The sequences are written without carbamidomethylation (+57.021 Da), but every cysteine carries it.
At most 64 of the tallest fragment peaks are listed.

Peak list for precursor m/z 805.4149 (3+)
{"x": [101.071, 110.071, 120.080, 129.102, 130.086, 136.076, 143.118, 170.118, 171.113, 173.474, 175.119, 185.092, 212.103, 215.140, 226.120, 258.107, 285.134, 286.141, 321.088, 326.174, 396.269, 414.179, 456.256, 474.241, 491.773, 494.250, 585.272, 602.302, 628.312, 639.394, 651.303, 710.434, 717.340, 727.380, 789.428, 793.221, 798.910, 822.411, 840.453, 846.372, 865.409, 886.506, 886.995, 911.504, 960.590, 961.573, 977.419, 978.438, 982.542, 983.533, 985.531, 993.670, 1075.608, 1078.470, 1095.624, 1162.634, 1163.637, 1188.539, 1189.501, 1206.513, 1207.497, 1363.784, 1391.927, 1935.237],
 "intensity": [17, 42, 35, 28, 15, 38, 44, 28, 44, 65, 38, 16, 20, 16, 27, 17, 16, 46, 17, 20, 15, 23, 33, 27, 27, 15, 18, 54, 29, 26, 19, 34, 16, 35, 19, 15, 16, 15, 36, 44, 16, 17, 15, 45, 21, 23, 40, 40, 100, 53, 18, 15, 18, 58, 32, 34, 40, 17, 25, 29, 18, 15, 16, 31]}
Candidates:
- FHEK[hydroxyisobutyryl]VIAALLQTMEDQGNQR | 0.90
Mods: hydroxyisobutyrylation on K4; Cleavages seen: 16 of 19; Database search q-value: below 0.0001; Precursor neutral mass: 2413.223 Da; Stretches of unproven order: F1-H2, G17-Q19
Explained peaks: 175.119 = y1, 474.241 = y4, 602.302 = y5, 717.340 = y6, 846.372 = y7, 977.419 = y8, 1078.470 = y9, 1206.513 = y10, 285.134 = b2, 414.179 = b3, 628.312 = b4, 727.380 = b5, 840.453 = b6, 911.504 = b7, 456.256 = b7++, 982.542 = b8, 491.773 = b8++, 1095.624 = b9, 585.272 = y5-NH3, 1189.501 = y10-NH3, 651.303 = y11-H2O++, 101.071 = Imm-Q, 110.071 = Imm-H, 120.080 = Imm-F

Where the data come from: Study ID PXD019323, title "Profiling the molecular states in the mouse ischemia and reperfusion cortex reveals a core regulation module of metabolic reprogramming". Sample from Mus musculus. Digestion: trypsin. The mass spectrometer used was Q Exactive Plus, with HCD as the fragmentation method.